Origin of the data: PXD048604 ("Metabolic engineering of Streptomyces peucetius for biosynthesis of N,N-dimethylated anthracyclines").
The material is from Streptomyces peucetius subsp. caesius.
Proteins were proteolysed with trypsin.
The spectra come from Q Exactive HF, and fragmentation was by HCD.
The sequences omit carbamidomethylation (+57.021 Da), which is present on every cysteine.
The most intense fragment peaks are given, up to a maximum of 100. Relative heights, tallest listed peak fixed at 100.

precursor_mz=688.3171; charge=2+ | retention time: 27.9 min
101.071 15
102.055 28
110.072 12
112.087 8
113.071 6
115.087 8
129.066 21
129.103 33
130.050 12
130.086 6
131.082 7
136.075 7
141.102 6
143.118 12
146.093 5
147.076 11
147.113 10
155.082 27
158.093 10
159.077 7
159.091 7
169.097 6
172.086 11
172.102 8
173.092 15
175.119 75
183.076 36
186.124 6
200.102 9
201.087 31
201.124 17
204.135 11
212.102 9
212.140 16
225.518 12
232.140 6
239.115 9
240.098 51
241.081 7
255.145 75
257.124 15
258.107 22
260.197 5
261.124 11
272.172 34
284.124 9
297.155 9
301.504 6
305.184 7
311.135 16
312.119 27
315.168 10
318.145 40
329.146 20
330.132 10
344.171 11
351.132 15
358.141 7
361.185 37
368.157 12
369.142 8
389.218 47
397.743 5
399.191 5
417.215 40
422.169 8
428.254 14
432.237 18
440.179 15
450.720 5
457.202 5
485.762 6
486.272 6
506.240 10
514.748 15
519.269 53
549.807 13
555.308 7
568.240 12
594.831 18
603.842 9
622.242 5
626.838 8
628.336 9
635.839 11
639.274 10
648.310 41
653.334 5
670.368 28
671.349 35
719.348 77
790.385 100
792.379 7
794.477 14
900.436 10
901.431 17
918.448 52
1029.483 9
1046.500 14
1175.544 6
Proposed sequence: EAEQQAAESAWR
Assignment confidence: 0.99
Not ruled out: none found
Elemental formula: C57H86N18O22
Mass error: +2.4 ppm
Intensity explained: 42%
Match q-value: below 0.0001
From protein: Ribonuclease 3 (rnc, A0ABY6ID59)
Taxon: Streptomyces peucetius
Order not fixed by the main ion series: E1-A2, A10-W11
Interpreted peaks:
imm Q: 101.071
a1: 102.055
imm R-NH3: 112.087
y1-NH3: 158.093
imm W: 159.091
a2: 173.092
y1: 175.119
b2-H2O: 183.076
b2: 201.087
int AEQ-H2O: 311.135
b3-H2O: 312.119
int AEQ: 329.146
b3: 330.132
y2-NH3: 344.171
y3: 432.237
b4-H2O: 440.179
y8-H2O²⁺: 450.720
int AEQQ: 457.202
y9-H2O²⁺: 514.748
y4: 519.269
b5-H2O: 568.240
b6-H2O: 639.274
y5: 648.310
y6: 719.348
y7: 790.385
y8-H2O: 900.436
y8: 918.448
y9-NH3: 1029.483
y9: 1046.500
y10: 1175.544